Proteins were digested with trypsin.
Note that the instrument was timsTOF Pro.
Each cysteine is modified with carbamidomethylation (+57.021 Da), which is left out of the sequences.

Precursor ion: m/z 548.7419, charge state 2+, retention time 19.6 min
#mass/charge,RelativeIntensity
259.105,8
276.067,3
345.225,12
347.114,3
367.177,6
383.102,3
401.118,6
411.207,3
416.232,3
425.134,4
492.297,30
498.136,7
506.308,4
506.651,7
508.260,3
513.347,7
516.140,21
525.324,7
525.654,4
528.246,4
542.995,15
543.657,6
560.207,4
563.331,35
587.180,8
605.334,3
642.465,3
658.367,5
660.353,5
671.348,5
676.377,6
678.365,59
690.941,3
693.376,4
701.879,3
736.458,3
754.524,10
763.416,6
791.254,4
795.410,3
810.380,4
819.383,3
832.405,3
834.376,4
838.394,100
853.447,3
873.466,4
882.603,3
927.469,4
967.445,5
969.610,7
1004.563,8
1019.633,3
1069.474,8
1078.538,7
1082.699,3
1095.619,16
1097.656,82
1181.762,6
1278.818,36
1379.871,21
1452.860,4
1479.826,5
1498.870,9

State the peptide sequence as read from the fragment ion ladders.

From precursor m/z 548.7419 and charge 2+, the neutral mass comes to 1095.469 Da.

With water plus a proton (19.018) as the starting point, the y ladder from the C-terminus reads:
y ion 345.225: +326.207 = a gap, left open
y ion 492.297: +147.072 = F
y ion 563.331: +71.034 = A
y ion 678.365: +115.034 = D
y ion 838.394: +160.029 = C(+57.02)
y ion 967.445: +129.051 = E
MH+ minus the last y ion: 129.03 = E

What the steps support is EECDAF(326.207 Da); they leave the rest open.

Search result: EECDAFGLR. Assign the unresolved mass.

- GLR: calculated 326.207, observed 326.207
Calculated mass 1095.466 Da; observed 1095.469 Da.

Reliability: high
Matched peaks: y3+ = 345.225; y4+ = 492.297; y5+ = 563.331; y6+ = 678.365; y7+ = 838.394; y8+ = 967.445; y6-H2O+ = 660.353; b3-H2O+ = 401.118; b4-H2O+ = 516.140; b5-H2O+ = 587.180; b7-H2O+ = 791.254; internal CD = 276.067